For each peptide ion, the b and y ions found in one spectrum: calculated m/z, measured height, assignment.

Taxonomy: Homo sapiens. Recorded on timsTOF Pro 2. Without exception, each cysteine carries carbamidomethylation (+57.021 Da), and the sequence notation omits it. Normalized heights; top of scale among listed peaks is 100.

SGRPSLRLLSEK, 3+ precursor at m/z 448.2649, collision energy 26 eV
-----
301.162, int 66.4 (b3)
363.187, int 66.4 (y3)
377.720, int 52.9 (b7^2+)
434.262, int 66.4 (b8^2+)
476.271, int 49.6 (y4)
490.804, int 55.8 (b9^2+)
521.816, int 39.4 (y9^2+)
534.320, int 45.1 (b10^2+)
598.331, int 21.3 (b6)
598.841, int 100.0 (b11^2+)
945.573, int 23.8 (y8)
-----

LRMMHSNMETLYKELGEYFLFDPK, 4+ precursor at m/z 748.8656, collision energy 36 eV
-----
244.166, int 93.7 (y2)
335.170, int 68.1 (b5^2+)
378.686, int 56.0 (b6^2+)
435.707, int 93.7 (b7^2+)
501.228, int 55.5 (b8^2+)
506.261, int 56.5 (y4)
532.273, int 42.9 (b4)
565.749, int 12.6 (b9^2+)
616.273, int 97.4 (b10^2+)
619.345, int 49.2 (y5)
669.332, int 26.7 (b5)
672.815, int 67.5 (b11^2+)
743.385, int 45.6 (y12^2+)
754.346, int 49.7 (b12^2+)
756.364, int 39.8 (b6)
766.413, int 42.9 (y6)
818.394, int 58.6 (b13^2+)
870.407, int 24.1 (b7)
882.915, int 55.5 (b14^2+)
929.477, int 74.4 (y7)
931.982, int 41.9 (y15^2+)
996.504, int 60.2 (y16^2+)
1032.489, int 100.0 (b17^2+)
1058.519, int 41.4 (y8)
1062.024, int 5.2 (y17^2+)
1114.021, int 68.6 (b18^2+)
1115.541, int 21.5 (y9)
1119.045, int 62.3 (y18^2+)
1130.490, int 39.3 (b9)
1162.561, int 67.5 (y19^2+)
1187.555, int 42.9 (b19^2+)
1228.625, int 36.1 (y10)
1244.097, int 18.3 (b20^2+)
1296.611, int 41.4 (y21^2+)
1317.631, int 60.7 (b21^2+)
1357.667, int 50.8 (y11)
1485.762, int 49.2 (y12)
-----

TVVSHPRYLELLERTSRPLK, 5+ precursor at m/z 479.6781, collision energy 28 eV
-----
260.197, int 100.0 (y2)
387.224, int 40.9 (b4)
429.269, int 79.5 (y7^2+)
493.791, int 85.6 (y8^2+)
550.333, int 55.3 (y9^2+)
591.817, int 19.7 (b10^2+)
606.875, int 97.7 (y10^2+)
671.396, int 58.3 (y11^2+)
809.470, int 75.0 (y13^2+)
887.520, int 68.2 (y14^2+)
936.047, int 56.1 (y15^2+)
1408.795, int 6.8 (b12)
-----

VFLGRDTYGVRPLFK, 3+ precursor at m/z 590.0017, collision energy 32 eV
-----
247.144, int 28.1 (b2)
408.758, int 50.5 (y7^2+)
504.318, int 25.1 (y4)
505.259, int 44.1 (b9^2+)
540.814, int 3.4 (y9^2+)
598.327, int 25.4 (y10^2+)
632.844, int 17.6 (b11^2+)
660.419, int 8.8 (y5)
676.378, int 31.2 (y11^2+)
681.370, int 59.7 (b12^2+)
688.378, int 42.0 (b6)
704.888, int 44.8 (y12^2+)
737.912, int 75.9 (b13^2+)
759.488, int 22.7 (y6)
761.430, int 100.0 (y13^2+)
789.425, int 29.2 (b7)
811.446, int 36.3 (b14^2+)
816.509, int 11.2 (y7)
834.965, int 81.7 (y14^2+)
952.489, int 27.5 (b8)
979.572, int 22.0 (y8)
1080.620, int 19.0 (y9)
1195.647, int 18.6 (y10)
-----

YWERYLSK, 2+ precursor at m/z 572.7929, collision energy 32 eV
-----
234.145, int 37.7 (y2)
347.229, int 21.2 (y3)
350.150, int 32.9 (b2)
510.292, int 41.1 (y4)
635.294, int 52.8 (b4)
666.393, int 25.5 (y5)
795.436, int 100.0 (y6)
798.357, int 28.6 (b5)
911.441, int 39.8 (b6)
981.515, int 41.1 (y7)
998.473, int 54.5 (b7)
-----